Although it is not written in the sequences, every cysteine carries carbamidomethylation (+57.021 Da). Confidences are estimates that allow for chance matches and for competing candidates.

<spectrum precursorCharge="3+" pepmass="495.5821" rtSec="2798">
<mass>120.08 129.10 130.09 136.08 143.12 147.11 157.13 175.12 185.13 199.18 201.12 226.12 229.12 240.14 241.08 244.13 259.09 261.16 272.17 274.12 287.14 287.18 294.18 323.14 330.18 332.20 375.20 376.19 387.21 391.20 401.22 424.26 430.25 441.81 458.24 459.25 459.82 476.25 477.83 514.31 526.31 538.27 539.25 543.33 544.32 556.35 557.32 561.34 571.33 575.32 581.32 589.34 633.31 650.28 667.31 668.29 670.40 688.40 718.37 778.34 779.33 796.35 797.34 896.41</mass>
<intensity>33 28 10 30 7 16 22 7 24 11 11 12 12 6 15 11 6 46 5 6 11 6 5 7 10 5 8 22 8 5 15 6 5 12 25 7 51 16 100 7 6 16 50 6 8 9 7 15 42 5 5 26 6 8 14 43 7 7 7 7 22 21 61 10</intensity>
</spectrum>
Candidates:
* LALGSFVEEYN(deam)NK (98%)
PTMs: deamidation on N11
Formula: C67H101N15O23
Calculated monoisotopic mass: 1483.7195 Da
Source protein: DDB1- and CUL4-associated factor 7 (DCAF7, P61962)
Residues: 34-46
Protein's organism: Homo sapiens
Marked peaks: 797.34 y(6) | 539.25 y(4) | 261.16 y(2) | 668.29 y(5) | 571.33 b(6)-H2O | 120.08 immonium F | 136.08 immonium Y | 129.10 y(1)-H2O | 589.34 b(6) | 185.13 b(2) | 376.19 y(3) | 779.33 y(6)-H2O | 157.13 a(2) | 147.11 y(1) | 241.08 int. EE-H2O | 561.34 a(6) | 229.12 int. VE | 201.12 int. VE-CO | 244.13 y(2)-NH3 | 130.09 y(1)-NH3 | 896.41 y(7) | 650.28 y(5)-H2O | 670.40 b(7)-H2O | 688.40 b(7) | 259.09 int. EE | 424.26 b(5)-H2O | 391.20 int. GSFV

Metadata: Sample species: Homo sapiens. The enzyme used for digestion was trypsin. Fragmented using HCD.